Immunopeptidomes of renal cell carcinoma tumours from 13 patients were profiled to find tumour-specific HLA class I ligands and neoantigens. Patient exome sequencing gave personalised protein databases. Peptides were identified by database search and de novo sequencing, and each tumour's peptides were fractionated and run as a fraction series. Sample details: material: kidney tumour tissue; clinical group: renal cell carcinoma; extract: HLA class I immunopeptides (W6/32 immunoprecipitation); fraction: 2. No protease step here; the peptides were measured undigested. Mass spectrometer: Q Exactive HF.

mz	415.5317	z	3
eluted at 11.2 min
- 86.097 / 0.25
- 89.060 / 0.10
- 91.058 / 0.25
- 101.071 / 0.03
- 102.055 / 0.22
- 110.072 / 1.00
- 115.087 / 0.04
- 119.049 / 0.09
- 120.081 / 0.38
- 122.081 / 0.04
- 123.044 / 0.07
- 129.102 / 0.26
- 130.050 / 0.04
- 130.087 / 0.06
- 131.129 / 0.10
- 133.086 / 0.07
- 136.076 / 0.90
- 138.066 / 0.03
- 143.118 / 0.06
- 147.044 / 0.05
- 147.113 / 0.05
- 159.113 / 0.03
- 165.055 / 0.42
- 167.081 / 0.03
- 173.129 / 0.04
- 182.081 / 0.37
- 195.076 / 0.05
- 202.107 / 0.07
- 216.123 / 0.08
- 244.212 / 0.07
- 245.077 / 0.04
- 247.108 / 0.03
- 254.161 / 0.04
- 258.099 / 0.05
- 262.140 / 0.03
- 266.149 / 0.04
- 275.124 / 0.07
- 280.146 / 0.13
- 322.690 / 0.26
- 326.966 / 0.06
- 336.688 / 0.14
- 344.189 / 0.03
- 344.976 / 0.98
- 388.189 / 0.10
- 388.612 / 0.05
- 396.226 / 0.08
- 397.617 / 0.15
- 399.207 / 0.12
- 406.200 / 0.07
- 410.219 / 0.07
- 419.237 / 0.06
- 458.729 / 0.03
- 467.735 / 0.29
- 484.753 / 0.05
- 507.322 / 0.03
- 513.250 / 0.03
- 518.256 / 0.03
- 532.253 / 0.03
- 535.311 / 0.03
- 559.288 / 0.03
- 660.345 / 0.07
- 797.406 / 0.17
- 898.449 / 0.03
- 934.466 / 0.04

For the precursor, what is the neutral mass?
Multiplying (m/z − 1.00728) by 3 gives a neutral mass of 1243.573 Da.

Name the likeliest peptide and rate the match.
HHRQIFDEY (0.99)

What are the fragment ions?
110.072 H immonium, 136.076 Y immonium, 120.081 F immonium, 182.081 y1, 467.735 b7++, 86.097 L/I immonium, 102.055 E immonium, 336.688 b5++, 280.146 b4++, 275.124 b2, 410.219 b6++, 934.466 b7, 245.077 int. DE, 101.071 Q immonium, 535.311 int. HRQI, 138.066 b2++, 458.729 b7-H2O++, 559.288 b4, 532.253 b8++

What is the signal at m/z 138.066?
The peak at m/z 138.066 is the ion b2++, which here means the first 2 residues (HH), charge 2+.